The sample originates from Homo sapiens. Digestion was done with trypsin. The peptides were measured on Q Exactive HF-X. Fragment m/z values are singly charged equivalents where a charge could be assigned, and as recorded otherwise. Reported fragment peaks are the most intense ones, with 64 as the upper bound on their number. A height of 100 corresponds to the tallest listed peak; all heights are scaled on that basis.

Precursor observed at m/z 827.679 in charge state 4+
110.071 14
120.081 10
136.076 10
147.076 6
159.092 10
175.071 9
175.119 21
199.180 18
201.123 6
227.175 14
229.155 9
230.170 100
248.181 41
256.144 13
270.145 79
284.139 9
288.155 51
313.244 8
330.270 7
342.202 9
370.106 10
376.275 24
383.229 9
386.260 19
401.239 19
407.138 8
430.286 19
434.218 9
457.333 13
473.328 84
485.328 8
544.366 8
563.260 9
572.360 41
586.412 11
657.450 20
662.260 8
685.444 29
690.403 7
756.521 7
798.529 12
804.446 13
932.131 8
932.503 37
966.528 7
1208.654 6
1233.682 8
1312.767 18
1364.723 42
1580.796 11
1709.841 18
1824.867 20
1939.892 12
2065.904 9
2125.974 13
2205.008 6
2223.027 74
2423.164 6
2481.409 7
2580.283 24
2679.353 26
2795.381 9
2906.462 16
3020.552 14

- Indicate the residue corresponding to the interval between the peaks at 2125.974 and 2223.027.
  A difference of 97.053 is observed; it matches proline (P), residue mass 97.053.

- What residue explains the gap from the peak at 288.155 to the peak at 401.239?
  The gap comes to 113.084. The residue that fits is leucine or isoleucine (L/I), residue mass 113.084.

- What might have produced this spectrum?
  #1 SSILLDVK(+229.16)PWDDETDMAK(+229.16)LEEC(+57.02)VR [99%]

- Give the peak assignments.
  cleaved tag = 230.170, b3-H2O = 270.145, y16 = 2223.027, b3 = 288.155, y9 = 1364.723, internal DVK(+229.16) = 572.360, internal LDVK(+229.16) = 685.444, y18 = 2679.353, y17 = 2580.283, y1 = 175.119, y13 = 1824.867, b4 = 401.239, y12 = 1709.841, internal IL-CO = 199.180, y21 = 3020.552, internal IL = 227.175, y15 = 2125.974, internal PW-CO = 256.144, internal VK(+229.16) = 457.333, y14 = 1939.892, y11 = 1580.796, Imm-W = 159.092, y4 = 563.260, internal LLD = 342.202, b4-H2O = 383.229, b2 = 175.071, y3 = 434.218, internal PW = 284.139, y19³⁺ = 932.131, y8 = 1233.682, a2 = 147.076, y16-H2O = 2205.008, internal SI = 201.123

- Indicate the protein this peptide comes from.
  Elongation factor 1-beta (EEF1B2, P24534), residues 140 to 163.